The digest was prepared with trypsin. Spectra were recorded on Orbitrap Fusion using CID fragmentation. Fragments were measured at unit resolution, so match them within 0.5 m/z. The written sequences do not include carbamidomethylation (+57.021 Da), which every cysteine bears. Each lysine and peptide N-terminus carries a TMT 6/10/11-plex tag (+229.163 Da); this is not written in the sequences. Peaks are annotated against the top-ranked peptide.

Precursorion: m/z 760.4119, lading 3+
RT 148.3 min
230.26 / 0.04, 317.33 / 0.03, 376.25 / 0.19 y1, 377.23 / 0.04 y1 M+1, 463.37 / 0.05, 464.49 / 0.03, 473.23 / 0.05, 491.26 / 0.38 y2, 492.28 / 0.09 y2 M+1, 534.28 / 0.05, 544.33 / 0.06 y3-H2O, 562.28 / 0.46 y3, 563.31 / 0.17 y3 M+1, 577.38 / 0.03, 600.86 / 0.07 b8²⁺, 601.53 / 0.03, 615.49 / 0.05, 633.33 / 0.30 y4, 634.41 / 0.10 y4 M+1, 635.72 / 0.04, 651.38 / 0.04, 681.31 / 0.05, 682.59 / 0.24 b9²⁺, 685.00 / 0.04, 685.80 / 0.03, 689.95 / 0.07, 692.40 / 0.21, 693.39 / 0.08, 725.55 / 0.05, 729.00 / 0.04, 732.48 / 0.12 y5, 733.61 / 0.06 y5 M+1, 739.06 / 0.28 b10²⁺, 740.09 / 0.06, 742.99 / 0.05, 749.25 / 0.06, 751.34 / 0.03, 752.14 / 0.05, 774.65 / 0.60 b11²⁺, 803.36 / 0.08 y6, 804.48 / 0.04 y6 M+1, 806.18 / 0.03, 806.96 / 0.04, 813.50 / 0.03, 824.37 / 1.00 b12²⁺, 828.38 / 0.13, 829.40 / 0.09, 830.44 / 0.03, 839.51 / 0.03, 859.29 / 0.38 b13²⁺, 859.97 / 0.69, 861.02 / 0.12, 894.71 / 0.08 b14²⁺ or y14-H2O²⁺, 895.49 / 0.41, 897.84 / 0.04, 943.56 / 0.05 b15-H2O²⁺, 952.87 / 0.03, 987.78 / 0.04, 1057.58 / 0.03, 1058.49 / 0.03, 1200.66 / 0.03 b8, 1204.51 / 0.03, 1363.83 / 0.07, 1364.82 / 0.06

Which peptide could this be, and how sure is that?
DQLEQLDEYIAVAADK
Estimated confidence: high